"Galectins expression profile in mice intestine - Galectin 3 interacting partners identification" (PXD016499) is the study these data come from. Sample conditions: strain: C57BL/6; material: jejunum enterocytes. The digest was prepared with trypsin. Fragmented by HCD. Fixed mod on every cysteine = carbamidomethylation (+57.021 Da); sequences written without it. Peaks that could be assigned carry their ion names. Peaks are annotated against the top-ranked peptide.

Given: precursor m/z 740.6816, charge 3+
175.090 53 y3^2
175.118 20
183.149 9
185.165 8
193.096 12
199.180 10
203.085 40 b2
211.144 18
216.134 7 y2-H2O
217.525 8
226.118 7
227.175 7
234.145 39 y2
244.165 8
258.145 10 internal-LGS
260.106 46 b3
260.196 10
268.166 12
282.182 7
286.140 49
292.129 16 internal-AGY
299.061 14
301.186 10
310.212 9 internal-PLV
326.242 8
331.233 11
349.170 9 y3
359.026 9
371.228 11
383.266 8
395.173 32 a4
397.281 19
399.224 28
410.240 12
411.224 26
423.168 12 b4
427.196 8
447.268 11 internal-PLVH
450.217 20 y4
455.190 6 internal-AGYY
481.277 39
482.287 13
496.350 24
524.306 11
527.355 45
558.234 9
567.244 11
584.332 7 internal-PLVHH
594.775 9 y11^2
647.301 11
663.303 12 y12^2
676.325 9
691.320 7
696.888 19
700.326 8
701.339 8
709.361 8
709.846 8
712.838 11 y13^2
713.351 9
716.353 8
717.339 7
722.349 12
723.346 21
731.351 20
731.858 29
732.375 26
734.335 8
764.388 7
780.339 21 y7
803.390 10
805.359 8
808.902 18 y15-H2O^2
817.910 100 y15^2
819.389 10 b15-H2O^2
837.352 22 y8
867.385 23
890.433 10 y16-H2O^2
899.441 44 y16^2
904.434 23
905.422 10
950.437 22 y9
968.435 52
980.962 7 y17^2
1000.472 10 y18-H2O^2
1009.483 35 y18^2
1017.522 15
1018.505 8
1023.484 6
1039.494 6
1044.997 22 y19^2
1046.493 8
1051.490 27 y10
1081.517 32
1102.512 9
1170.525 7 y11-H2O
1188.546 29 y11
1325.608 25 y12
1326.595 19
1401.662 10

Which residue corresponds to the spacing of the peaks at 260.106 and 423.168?
The interval measures 163.062 and matches tyrosine (Y), residue mass 163.063.

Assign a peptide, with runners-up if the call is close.
MAGYYPLVHHTLGSQDTDSK
Est. probability: 0.99

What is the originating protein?
5'-nucleotidase domain-containing protein 1 (Nt5dc1, Q8C5P5), residues 442 to 461.

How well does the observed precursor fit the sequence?
Taking 740.6845 as the calculated m/z, the error equals -3.9 ppm.

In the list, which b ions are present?
b2, b3 and b4.

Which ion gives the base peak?
That's y15^2 at m/z 817.910, in other words the last 15 residues (PLVHHTLGSQDTDSK), charge 2+.